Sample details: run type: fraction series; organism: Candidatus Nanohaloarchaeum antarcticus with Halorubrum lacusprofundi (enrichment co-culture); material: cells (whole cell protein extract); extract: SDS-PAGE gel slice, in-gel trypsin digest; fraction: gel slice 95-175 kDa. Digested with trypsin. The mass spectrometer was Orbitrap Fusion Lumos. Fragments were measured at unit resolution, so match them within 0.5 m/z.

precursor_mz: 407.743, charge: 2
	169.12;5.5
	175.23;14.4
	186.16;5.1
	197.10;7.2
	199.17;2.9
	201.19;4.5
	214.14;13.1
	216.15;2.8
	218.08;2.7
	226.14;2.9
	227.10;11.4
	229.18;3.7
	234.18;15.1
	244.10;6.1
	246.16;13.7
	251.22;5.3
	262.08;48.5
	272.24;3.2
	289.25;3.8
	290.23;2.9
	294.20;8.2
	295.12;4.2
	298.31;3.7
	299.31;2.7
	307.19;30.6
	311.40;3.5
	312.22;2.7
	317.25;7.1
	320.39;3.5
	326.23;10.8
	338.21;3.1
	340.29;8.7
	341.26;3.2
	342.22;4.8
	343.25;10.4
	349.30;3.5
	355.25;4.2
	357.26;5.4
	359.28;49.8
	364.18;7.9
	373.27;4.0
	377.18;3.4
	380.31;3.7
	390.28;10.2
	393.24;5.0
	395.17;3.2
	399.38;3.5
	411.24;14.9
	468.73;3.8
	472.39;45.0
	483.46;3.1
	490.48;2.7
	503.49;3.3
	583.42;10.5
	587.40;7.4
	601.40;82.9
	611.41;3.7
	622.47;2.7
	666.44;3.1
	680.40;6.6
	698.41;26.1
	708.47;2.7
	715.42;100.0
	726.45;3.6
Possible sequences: {"VNELIAR": "firm"}
Elemental formula: C35H63N11O11
Monoisotopic mass: 813.4709 Da
Share of listed intensity explained: 57%
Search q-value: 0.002
Fragment matches: y1 175.23, a2 186.16, b2-NH3 197.10, b2 214.14, y2-NH3 229.18, y2 246.16, b3-NH3 326.23, y3-NH3 342.22, b3 343.25, y3 359.28, y4 472.39, y5-H2O 583.42, y5 601.40, b6-H2O 622.47, y6-NH3 698.41, y6 715.42